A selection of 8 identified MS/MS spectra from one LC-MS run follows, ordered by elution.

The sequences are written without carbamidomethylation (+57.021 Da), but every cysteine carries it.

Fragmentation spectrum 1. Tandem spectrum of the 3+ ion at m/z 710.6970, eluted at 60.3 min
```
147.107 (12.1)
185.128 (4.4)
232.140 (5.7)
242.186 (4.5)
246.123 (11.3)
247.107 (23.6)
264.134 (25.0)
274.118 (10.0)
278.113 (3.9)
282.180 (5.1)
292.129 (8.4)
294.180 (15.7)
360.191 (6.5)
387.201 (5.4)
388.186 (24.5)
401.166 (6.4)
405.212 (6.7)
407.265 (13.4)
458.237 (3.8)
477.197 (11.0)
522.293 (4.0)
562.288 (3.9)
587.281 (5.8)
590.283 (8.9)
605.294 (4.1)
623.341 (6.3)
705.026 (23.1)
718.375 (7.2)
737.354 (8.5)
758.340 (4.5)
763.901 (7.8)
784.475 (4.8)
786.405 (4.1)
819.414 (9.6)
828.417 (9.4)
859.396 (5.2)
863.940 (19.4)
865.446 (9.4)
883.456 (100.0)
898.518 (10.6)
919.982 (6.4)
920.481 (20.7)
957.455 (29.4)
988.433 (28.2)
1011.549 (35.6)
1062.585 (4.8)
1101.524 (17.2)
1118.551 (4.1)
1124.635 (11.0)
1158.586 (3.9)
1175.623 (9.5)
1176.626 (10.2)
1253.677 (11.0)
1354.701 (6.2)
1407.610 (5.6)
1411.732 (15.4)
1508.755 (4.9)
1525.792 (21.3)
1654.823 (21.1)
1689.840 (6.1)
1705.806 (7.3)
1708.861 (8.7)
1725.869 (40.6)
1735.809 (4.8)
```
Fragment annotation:
294.180,y2+
407.265,y3+
522.293,y4+
623.341,y5+
786.405,y6+
883.456,y7+
1011.549,y8+
1124.635,y9+
1253.677,y10+
1411.732,y12+
1525.792,y13+
1654.823,y14+
1725.869,y15+
919.982,y16++
292.129,b2+
405.212,b3+
605.294,b5+
865.446,y7-H2O+
1508.755,y13-NH3+
819.414,y14-NH3++
274.118,b2-H2O+
387.201,b3-H2O+
388.186,b3-NH3+
458.237,b4-H2O+
587.281,b5-H2O+
758.340,b7-H2O+
859.396,b8-H2O+
988.433,b9-H2O+
1101.524,b10-H2O+
1705.806,b15-H2O+
264.134,a2+
705.026,precursor-NH3+++
185.128,internal LA
242.186,internal IK
477.197,internal PYTD
590.283,internal PYTDL
737.354,internal PYTDLF
Proposed peptides:
#1 QYLAENGTEIKPYTDLFK, 0.99

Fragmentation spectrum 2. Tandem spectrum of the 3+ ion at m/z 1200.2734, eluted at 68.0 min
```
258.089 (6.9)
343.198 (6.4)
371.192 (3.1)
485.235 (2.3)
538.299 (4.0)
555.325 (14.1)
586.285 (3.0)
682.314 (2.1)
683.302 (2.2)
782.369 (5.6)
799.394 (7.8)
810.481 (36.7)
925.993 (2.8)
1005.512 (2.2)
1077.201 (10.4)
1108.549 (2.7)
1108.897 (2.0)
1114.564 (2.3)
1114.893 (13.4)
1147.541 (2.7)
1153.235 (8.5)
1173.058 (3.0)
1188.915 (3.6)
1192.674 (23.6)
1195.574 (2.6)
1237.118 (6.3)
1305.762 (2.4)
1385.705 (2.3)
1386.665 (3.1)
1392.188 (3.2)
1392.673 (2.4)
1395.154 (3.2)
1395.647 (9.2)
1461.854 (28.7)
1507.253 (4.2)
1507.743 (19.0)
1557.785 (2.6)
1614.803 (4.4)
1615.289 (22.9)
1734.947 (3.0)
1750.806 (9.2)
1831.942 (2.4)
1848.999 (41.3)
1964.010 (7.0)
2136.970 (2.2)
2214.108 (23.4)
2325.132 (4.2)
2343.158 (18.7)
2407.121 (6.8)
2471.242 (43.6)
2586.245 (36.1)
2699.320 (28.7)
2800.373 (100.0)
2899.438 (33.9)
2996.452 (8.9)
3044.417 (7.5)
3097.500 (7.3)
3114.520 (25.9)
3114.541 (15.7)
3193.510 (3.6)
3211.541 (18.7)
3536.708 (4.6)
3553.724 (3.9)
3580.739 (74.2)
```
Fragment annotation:
555.325,y5+
810.481,y8+
1192.674,y12+
1305.762,y13+
1461.854,y14+
1734.947,y17+
1848.999,y18+
1964.010,y19+
2214.108,y21+
2343.158,y22+
2471.242,y23+
2586.245,y24+
2699.320,y25+
2800.373,y26+
2899.438,y27+
1507.253,y28++
3114.541,y29+
1557.785,y29++
1614.803,y30++
1114.564,y31+++
371.192,b4+
485.235,b5+
586.285,b6+
799.394,b8+
1385.705,b13+
1750.806,b16+
1147.541,b21++
2407.121,b22+
1395.154,b26++
538.299,y5-NH3+
1831.942,y18-NH3+
2325.132,y22-H2O+
1392.188,y26-NH3++
2996.452,y28-NH3+
3097.500,y29-NH3+
3211.541,y30-NH3+
682.314,b7-H2O+
683.302,b7-NH3+
782.369,b8-NH3+
1195.574,b22-NH3++
1386.665,b26-NH3++
343.198,a4+
1395.647,b26++ M+1
Proposed peptides:
#1 AADINTNVTLDKESYDNSADRIPGLDAALPPVSR, 0.99

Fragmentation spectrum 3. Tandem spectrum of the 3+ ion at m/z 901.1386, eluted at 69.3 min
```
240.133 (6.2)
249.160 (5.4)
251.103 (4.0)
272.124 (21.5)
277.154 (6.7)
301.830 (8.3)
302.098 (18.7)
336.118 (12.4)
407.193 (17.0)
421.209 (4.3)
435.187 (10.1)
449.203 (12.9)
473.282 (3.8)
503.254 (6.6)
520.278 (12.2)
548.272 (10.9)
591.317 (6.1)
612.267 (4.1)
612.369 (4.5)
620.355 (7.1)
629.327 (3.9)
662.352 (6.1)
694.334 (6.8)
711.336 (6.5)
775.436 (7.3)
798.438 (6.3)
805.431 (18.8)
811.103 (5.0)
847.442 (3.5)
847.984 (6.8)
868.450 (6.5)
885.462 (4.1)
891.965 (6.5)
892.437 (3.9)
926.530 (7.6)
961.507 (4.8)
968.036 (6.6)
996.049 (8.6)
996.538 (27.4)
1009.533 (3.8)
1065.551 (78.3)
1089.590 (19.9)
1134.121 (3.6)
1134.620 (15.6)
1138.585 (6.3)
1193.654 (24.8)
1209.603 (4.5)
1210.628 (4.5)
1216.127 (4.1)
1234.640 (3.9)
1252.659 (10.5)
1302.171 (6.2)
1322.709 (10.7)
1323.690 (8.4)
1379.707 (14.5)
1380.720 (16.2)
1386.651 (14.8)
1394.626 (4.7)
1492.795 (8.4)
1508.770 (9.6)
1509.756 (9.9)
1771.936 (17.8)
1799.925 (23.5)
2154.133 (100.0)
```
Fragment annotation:
473.282,y4+
620.355,y5+
805.431,y7+
1065.551,y9+
1193.654,y10+
1492.795,y13+
996.049,y18++
2154.133,y19+
1134.121,y20++
272.124,b3+
435.187,b4+
548.272,b5+
711.336,b6+
1009.533,b9+
1138.585,b10+
1209.603,b11+
1322.709,b12+
1379.707,b13+
1508.770,b14+
1799.925,b16+
885.462,y8-NH3+
891.965,b16-NH3++
407.193,a4+
520.278,a5+
1771.936,a16+
249.160,internal YL-CO
277.154,internal YL
336.118,internal GDY
421.209,internal EKY
449.203,internal GDYL
1380.720,b13+ M+1
Proposed peptides:
#1 VGDYLYGKLEALGEKYPGQFANLR, 0.99

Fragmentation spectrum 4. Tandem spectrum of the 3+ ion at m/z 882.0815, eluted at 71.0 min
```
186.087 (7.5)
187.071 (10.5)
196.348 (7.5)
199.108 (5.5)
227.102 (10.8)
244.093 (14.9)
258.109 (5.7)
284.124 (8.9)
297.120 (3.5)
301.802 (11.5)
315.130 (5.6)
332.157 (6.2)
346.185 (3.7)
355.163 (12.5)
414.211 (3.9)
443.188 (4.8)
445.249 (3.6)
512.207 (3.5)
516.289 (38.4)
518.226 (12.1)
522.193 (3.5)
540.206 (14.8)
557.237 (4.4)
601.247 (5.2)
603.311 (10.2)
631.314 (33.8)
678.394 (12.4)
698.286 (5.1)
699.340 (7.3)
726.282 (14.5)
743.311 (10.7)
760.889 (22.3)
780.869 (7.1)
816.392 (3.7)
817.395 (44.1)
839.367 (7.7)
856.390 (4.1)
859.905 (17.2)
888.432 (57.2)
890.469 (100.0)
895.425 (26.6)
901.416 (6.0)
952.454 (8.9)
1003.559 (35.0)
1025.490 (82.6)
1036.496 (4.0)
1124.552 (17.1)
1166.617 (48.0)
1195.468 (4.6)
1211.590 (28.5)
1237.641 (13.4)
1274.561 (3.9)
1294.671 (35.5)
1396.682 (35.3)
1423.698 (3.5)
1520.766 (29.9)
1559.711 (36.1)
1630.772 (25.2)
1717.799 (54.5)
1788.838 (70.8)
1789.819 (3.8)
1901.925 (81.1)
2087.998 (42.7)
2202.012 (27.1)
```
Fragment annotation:
346.185,y3+
445.249,y4+
516.289,y5+
631.314,y6+
817.395,y7+
888.432,y8+
1025.490,y9+
1124.552,y10+
1211.590,y11+
1396.682,y13+
1630.772,y15+
1717.799,y16+
1788.838,y17+
1901.925,y18+
2087.998,y19+
258.109,b3+
315.130,b4+
443.188,b5+
557.237,b6+
743.311,b7+
856.390,b8+
297.120,b4-H2O+
540.206,b6-NH3+
726.282,b7-NH3+
839.367,b8-NH3+
186.087,internal GQ
187.071,internal GE
414.211,internal NWL
Proposed peptides:
#1 AGEGQNWLASAYGQSVHAWDAVNGR, 0.99
Apparently also in the isolation window: DQPEGAYLPDNILYR (2+, m/z 882.43): b2+ 244.093, y5+ 678.394, y7+ 890.469, y8+ 1003.559, y9+ 1166.617, y11+ 1294.671, y13+ 1520.766

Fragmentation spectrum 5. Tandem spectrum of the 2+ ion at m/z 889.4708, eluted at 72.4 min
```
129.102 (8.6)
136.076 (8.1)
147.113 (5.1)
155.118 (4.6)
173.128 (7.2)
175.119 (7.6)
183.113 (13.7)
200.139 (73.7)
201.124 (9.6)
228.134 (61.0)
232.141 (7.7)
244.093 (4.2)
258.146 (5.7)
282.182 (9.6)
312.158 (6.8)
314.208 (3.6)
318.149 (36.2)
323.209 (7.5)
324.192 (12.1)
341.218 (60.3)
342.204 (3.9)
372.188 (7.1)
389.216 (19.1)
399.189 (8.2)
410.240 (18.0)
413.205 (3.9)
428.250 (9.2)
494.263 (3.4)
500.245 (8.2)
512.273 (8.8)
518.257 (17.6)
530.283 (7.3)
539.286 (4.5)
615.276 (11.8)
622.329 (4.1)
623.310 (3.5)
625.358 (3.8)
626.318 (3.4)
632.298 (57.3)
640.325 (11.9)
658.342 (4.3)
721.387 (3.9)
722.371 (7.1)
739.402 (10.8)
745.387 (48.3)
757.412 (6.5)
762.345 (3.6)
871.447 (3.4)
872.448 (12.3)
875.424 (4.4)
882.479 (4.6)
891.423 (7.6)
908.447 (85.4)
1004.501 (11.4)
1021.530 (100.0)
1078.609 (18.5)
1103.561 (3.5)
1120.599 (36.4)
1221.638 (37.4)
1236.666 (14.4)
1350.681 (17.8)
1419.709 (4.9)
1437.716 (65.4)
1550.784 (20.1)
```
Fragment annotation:
147.113,y1+
389.216,y3+
518.257,y4+
632.298,y5+
745.387,y6+
908.447,y7+
1021.530,y8+
1120.599,y9+
1221.638,y10+
1350.681,y11+
1437.716,y12+
228.134,b2+
341.218,b3+
428.250,b4+
658.342,b6+
757.412,b7+
129.102,y1-H2O+
258.146,y2-NH3+
372.188,y3-NH3+
500.245,y4-H2O+
615.276,y5-NH3+
891.423,y7-NH3+
1004.501,y8-NH3+
1103.561,y9-NH3+
1419.709,y12-H2O+
323.209,b3-H2O+
324.192,b3-NH3+
410.240,b4-H2O+
539.286,b5-H2O+
640.325,b6-H2O+
739.402,b7-H2O+
200.139,a2+
173.128,internal LS-CO
183.113,internal LS-H2O
201.124,internal LS
244.093,internal NE
314.208,internal LLS
136.076,Y immonium
Proposed peptides:
#1 NLLSETVLYINENQK, 0.99

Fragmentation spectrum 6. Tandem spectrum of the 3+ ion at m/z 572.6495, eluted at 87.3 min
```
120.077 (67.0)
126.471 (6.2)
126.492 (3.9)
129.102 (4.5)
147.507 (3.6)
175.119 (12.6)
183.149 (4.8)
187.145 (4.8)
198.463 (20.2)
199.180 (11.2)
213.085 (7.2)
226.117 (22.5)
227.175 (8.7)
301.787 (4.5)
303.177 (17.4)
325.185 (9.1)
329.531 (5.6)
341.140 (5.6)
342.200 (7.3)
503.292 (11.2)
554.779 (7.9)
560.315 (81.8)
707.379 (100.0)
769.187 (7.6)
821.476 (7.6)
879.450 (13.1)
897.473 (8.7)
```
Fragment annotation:
175.119,y1+
303.177,y3+
503.292,y5+
560.315,y6+
707.379,y7+
227.175,b2+
342.200,b3+
879.450,b8-NH3+
199.180,a2+
213.085,internal DP
226.117,internal PQ
325.185,internal PQV
Proposed peptides:
#1 ILDPQVETLFGSLGAR, 0.90

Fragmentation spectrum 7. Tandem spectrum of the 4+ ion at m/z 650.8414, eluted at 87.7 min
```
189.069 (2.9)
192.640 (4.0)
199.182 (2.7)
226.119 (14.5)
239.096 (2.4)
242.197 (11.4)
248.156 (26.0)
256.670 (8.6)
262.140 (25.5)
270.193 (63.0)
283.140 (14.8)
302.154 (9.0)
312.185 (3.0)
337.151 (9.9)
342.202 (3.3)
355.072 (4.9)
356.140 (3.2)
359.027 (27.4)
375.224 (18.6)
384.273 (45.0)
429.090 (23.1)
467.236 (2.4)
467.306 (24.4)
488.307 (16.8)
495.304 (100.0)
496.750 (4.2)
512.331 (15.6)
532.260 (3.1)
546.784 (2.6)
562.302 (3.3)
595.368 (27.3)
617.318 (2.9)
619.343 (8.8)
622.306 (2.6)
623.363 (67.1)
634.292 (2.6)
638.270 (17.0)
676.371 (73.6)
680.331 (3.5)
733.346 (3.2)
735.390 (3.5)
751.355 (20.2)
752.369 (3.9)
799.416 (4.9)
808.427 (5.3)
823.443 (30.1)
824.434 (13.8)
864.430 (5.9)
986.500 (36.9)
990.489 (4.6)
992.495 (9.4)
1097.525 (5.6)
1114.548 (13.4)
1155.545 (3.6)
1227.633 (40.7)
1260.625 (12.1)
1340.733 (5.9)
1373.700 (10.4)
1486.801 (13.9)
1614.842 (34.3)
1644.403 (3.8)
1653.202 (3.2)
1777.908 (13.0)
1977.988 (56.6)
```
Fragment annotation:
262.140,y2+
375.224,y3+
488.307,y4+
619.343,y5+
676.371,y6+
823.443,y7+
986.500,y8+
1114.548,y9+
1227.633,y10+
1340.733,y11+
1977.988,y17+
270.193,b2+
495.304,b4+
248.156,b4++
623.363,b5+
312.185,b5++
1260.625,b11+
1373.700,b12+
1486.801,b13+
1614.842,b14+
1777.908,b15+
1097.525,y9-NH3+
622.306,b11-NH3++
735.390,b13-NH3++
799.416,b14-NH3++
242.197,a2+
467.306,a4+
595.368,a5+
189.069,internal GM
226.119,internal PQ
283.140,internal QPG
302.154,internal GML
342.202,internal LLD
356.140,internal MSH
638.270,internal PGQMSH
Proposed peptides:
#1 RLPQQPGQMSHILQYFGMLLDK, 0.99

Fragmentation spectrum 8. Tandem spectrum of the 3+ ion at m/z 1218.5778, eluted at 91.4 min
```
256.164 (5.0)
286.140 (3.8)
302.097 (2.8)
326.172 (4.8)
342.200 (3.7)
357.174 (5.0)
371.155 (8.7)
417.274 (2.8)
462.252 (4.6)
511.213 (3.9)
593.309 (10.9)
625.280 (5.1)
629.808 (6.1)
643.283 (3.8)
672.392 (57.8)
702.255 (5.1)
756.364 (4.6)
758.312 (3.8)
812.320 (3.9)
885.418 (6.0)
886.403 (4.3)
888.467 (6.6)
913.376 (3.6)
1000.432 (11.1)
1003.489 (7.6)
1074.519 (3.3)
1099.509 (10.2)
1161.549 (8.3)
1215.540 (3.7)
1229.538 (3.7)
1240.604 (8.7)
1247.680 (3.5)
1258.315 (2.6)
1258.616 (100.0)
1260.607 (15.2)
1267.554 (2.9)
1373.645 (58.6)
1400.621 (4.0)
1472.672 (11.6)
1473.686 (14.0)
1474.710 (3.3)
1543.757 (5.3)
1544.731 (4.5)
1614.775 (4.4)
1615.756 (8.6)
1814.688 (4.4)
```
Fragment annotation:
462.252,y4+
672.392,y6+
888.467,y8+
1003.489,y9+
1074.519,y10+
1161.549,y11+
1258.616,y12+
629.808,y12++
1373.645,y13+
1543.757,y15+
1614.775,y16+
342.200,b3+
643.283,b6+
756.364,b7+
885.418,b8+
1000.432,b9+
1099.509,b10+
1240.604,y12-H2O+
625.280,b6-H2O+
1267.554,b12-H2O+
256.164,internal IAA
286.140,internal VDA
302.097,internal DEG
326.172,internal PID
357.174,internal AAVD
371.155,internal DPSA
Proposed peptides:
#1 IEVDEGLEDVDANGANDGIIAAVDPSADSEPIDLSK, 0.90

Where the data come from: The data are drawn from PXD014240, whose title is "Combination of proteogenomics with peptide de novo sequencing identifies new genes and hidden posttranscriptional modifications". In terms of species, the sample is from Sordaria macrospora. The sample: strain: R19027 (wild type); genotype: wild type; genome: PRJNA391581; material: mycelium; time: 7 days; medium: BMM liquid medium; method: trypsin digestion, pH 8. Proteolysis was carried out with trypsin.